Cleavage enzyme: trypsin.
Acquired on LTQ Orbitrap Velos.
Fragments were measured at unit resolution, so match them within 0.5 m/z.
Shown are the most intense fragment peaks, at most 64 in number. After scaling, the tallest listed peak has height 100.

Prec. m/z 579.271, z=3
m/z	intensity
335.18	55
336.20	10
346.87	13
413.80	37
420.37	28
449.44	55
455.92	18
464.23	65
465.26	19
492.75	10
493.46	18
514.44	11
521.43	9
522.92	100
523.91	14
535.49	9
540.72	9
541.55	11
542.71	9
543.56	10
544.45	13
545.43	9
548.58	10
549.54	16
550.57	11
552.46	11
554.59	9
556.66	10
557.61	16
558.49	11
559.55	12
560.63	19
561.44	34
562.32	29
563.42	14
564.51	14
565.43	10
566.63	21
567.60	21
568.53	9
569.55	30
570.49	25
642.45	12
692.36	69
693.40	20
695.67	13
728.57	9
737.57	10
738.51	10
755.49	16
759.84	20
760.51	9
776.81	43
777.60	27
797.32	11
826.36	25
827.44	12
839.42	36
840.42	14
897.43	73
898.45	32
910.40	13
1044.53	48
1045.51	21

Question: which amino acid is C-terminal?
R, arginine.

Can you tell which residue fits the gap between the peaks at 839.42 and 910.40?
The gap is 70.98, which matches alanine (A), residue mass 71.04.

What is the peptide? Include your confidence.
#1 AAANNAELAAFIDEC(cam)R | near certain, 99%

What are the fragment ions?
y2 (335.18); y5^2 (346.87); b9^2 (413.80); y6^2 (420.37); b10^2 (449.44); y7^2 (455.92); y3 (464.23); y3 M+1 (465.26); b11^2 (522.92); y5 (692.36); y5 M+1 (693.40); y14^2 (797.32); b9 (826.36); b9 M+1 (827.44); y6 (839.42); y6 M+1 (840.42); b10 (897.43); b10 M+1 (898.45); y7 (910.40); b11 (1044.53); b11 M+1 (1045.51)

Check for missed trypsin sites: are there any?
No.

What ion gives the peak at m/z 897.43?
m/z 897.43 is b10: the first 10 residues (AAANNAELAA), charge 1+.

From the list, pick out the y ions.
y2, y3, y5, y6, y7 and y14.

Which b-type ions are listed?
b9, b10 and b11.